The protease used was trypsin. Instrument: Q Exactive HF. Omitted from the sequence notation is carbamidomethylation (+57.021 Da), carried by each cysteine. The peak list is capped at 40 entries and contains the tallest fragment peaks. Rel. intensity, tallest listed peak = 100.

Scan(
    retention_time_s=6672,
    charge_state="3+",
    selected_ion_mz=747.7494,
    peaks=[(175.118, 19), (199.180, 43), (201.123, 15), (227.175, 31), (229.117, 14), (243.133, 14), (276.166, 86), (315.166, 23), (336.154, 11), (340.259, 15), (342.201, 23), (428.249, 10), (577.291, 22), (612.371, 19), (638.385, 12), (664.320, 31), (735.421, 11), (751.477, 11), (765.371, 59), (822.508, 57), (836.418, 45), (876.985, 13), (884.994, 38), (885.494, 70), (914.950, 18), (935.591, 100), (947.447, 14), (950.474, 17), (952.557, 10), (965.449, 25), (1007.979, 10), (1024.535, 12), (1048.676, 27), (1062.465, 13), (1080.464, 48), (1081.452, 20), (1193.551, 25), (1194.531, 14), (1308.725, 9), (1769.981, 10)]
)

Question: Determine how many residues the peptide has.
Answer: It has 21 residues.

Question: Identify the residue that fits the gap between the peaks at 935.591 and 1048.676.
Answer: Delta = 113.085; match: leucine or isoleucine (L/I) (residue mass 113.084).

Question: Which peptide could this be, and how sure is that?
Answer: ALLKDAPLLILDEATSSVDTR
Confidence: firm, 99%
Competing matches: none in contention

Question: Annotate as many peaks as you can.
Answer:
y1	175.118
y2	276.166
y5	577.291
y6	664.320
y7	765.371
y8	836.418
y9	965.449
y10	1080.464
y11	1193.551
b6	612.371
b8	822.508
b9	935.591
b10	1048.676
y9-H2O	947.447
y10-H2O	1062.465
int(LL-CO)	199.180
int(LD-CO)	201.123
int(LL)	227.175
int(LD)	229.117
int(KDA)	315.166
int(LLI)	340.259
int(ILD)	342.201
int(LKDA)	428.249

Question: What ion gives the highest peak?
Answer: m/z 935.591 is labelled b9, which refers to the first 9 residues (ALLKDAPLL), charge 1+.